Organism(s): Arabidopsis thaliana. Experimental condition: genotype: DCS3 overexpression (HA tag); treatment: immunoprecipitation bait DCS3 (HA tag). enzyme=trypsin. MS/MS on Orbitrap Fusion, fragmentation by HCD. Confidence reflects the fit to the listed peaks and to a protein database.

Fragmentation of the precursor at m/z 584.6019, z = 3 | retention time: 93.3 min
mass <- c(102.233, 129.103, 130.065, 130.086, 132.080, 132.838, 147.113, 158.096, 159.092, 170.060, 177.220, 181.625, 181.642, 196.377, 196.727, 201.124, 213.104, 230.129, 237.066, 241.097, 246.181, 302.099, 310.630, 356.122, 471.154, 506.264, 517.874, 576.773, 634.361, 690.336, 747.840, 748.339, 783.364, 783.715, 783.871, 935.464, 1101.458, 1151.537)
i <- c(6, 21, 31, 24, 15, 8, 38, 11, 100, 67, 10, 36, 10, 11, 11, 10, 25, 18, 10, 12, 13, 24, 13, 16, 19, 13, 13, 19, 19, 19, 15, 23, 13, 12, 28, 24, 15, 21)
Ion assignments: 147.113 [y1 +K], 246.181 [y2 +V], 506.264 [y4 +EM], 634.361 [y5 +K], 935.464 [y7 +DW], 1151.537 [y9 +SE], 690.336 [y11^2 +DL], 747.840 [y12^2 +D], 783.364 [y13^2 +A], 129.103 [y1-H2O], 130.086 [y1-NH3], 230.129 [a2], 201.124 [int. LS], 302.099 [int. ADD], 159.092 [W immonium], 748.339 [y12^2 isotope]
Candidates: {"WADDLSEDWKEMVK": 0.99}
Chemical formula: C78H114N18O26S
Calculated monoisotopic mass: 1750.7872 Da
Explained intensity: 50%
Backbone bonds with an ion: 9 of 13
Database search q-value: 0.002
Residues whose order the peaks leave open: D4-L5, S6-E7, D8-W9, E11-M12